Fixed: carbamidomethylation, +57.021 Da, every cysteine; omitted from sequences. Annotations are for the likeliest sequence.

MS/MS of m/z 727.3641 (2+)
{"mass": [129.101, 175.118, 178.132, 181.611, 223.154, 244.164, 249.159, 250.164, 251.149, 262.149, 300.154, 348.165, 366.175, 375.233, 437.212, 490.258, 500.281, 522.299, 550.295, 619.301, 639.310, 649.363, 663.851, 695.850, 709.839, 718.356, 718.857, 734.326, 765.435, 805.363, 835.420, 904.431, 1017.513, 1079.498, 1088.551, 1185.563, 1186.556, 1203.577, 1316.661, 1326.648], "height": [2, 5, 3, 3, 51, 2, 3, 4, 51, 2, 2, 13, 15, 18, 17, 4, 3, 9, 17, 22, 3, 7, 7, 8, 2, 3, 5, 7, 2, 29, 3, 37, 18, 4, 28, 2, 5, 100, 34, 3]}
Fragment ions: y1 +R (175.118), y2 +S (262.149), y3 +L (375.233), y4 +D (490.258), y5 +E (619.301), y6 +D (734.326), y7 +A (805.363), y8 +V (904.431), y9 +L (1017.513), y10 +A (1088.551), y11 +D (1203.577), y12 +L (1316.661), b2 +HL (251.149), b3 +D (366.175), b4 +A (437.212), b5 +L (550.295), b6 +V (649.363), b8 +AD (835.420), b10 +ED (1079.498), y11-H2O (1185.563), y11-NH3 (1186.556), b3-H2O (348.165), a2 (223.154), a5 (522.299), precursor-H2O(2+) (718.356), precursor-NH3(2+) (718.857), internal LDA (300.154)
Candidate peptides:
1. HLDALVADEDLSR | almost certain
Modifications: none
Chemical formula: C61H100N18O23
Intensity explained: 92%
Observed mass: 1452.714 Da
Residues whose order the peaks leave open: none

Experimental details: The enzyme used for digestion was trypsin. Mass spectrometer: Orbitrap Fusion Lumos. Fragmentation method: HCD.